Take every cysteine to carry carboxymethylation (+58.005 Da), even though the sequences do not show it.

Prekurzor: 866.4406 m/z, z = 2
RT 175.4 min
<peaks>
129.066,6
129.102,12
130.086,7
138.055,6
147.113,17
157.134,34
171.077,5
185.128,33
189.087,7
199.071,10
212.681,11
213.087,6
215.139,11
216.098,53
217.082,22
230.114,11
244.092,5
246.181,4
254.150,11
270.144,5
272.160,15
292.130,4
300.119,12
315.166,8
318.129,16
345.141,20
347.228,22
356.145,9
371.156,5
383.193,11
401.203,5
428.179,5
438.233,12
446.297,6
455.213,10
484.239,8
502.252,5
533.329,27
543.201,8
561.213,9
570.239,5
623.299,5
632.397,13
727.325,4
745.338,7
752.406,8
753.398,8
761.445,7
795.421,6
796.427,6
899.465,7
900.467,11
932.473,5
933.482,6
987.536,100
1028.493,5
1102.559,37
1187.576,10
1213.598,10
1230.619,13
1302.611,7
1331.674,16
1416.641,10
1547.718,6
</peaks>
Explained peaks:
129.10 y1-18
130.09 y1-17
147.11 y1
157.13 a2
185.13 b2
189.09 int(SE-28)
199.07 int(SE-18)
213.09 int(DP)
216.10 int(QD-28)
217.08 int(SE)
230.11 int(TQ)
244.09 int(QD)
246.18 y2
254.15 b3-18
272.16 b3
300.12 int(SET-18)
318.13 int(SET)
345.14 int(TQD)
347.23 y3
356.15 int(PEE)
383.19 b4-18
401.20 b4
446.30 y4
455.21 int(PEEV)
484.24 b5-18
502.25 b5
533.33 y5
632.40 y6
727.33 b7-18
745.34 b7
761.45 y7
987.54 y9
1102.56 y10
1213.60 y11-17
1230.62 y11
1331.67 y12
Peptide: ALSETQDPEEVSVTVK
Estimated confidence: secure, 99%
Modifications: none | Calculated monoisotopic mass: 1730.8574 Da | Precursor error: +5.3 ppm | Termini: one end was not made by the enzyme | Order not fixed by the main ion series: A1-L2, P8-E9

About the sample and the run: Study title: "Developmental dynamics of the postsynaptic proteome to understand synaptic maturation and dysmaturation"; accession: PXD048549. Species in the dataset: Callithrix jacchus and Mus musculus. Postsynaptic density purified by differential and sucrose gradient centrifugation; reduction, carboxymethylation, desalting, trypsin digestion; nano-LC C18 250 min gradient on Q Exactive HF-X, positive mode, top-10 data-dependent acquisition, label-free quantification. Sample conditions: health: normal; time: adult; extract: postsynaptic density fraction. The digestion used trypsin. MS/MS on Q Exactive HF-X, fragmentation by HCD.